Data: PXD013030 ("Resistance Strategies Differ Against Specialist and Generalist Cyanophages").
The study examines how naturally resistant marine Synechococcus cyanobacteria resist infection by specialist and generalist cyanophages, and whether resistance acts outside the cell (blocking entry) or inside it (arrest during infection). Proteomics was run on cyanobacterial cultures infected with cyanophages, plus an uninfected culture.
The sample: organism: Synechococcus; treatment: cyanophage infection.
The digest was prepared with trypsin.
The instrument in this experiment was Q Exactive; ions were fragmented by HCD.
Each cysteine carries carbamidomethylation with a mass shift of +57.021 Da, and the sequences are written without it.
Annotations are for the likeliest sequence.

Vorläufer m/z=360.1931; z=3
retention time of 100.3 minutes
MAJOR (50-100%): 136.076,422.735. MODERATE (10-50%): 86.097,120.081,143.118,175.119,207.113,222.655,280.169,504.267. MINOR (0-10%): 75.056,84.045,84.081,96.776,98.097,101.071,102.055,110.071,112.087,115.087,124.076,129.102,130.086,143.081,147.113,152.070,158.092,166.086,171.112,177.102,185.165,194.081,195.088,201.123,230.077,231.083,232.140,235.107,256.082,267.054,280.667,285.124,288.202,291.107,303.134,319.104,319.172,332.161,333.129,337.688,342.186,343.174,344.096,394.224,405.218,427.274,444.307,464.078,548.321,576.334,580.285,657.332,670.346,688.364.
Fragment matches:
y1: 175.12
y3: 444.31
y3++: 222.66
y4++: 280.17
y6++: 394.22
y7++: 422.74
y8++: 504.27
b2: 235.11
b4: 405.22
y1-NH3: 158.09
y3-NH3: 427.27
y5-NH3: 657.33
a2: 207.11
int(GI-CO): 143.12
int(GI): 171.11
immonium L/I: 86.10
immonium R-NH3: 112.09
immonium Y: 136.08
Leading candidate: AYGIDDLRR (confident, 99%)
Chemical formula: C46H75N15O15; Error: +0.7 ppm; Explained intensity: 71%; Backbone bonds with an ion: 7 of 8; Specificity: one end was not made by the enzyme; Stretches of unproven order: L7-R8